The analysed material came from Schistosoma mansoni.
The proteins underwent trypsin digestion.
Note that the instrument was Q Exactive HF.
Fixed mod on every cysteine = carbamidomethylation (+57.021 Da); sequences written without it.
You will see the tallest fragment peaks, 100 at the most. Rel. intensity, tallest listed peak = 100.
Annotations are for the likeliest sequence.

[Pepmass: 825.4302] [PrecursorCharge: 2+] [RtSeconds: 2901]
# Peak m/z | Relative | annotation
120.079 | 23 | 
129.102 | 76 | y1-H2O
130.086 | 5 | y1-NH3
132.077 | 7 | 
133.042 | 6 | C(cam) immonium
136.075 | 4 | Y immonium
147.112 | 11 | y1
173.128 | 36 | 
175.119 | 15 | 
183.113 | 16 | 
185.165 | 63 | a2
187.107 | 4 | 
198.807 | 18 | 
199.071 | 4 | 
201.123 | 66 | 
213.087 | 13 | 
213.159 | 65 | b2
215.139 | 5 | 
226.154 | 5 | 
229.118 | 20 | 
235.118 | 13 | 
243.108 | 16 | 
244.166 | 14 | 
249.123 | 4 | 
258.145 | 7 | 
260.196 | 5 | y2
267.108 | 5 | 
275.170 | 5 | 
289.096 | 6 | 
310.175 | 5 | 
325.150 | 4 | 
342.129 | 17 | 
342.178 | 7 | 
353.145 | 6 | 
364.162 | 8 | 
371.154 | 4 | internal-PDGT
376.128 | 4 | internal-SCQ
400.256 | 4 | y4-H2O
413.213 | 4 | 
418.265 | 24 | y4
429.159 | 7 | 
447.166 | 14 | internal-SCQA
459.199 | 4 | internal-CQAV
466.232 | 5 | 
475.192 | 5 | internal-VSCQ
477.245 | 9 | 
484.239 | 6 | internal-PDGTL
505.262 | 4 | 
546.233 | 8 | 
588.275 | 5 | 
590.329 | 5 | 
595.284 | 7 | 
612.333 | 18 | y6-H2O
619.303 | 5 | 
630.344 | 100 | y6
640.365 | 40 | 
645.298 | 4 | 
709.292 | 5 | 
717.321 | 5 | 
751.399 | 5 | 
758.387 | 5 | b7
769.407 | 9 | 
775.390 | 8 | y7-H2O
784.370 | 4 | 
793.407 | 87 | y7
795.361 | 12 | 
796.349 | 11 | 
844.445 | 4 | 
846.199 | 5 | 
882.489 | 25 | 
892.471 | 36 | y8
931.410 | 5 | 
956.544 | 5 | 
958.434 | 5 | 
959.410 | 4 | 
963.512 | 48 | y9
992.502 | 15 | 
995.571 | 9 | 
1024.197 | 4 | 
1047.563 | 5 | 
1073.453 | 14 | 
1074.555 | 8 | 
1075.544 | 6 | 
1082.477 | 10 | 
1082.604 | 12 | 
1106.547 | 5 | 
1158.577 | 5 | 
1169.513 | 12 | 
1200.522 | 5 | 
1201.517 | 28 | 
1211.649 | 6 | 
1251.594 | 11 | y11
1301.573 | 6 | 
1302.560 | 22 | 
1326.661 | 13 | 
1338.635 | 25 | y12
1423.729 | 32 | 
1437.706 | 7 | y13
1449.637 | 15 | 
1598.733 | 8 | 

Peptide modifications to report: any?
No modification to report.

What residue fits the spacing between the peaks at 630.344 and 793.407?
Here the gap is 163.063, a match for tyrosine (Y) with its residue mass of 163.063.

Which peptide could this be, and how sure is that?
VIVSCQAVYPDGTLK
Conf.: 0.99

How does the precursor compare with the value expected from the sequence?
The computed m/z is 825.4320; the error is therefore -2.2 ppm.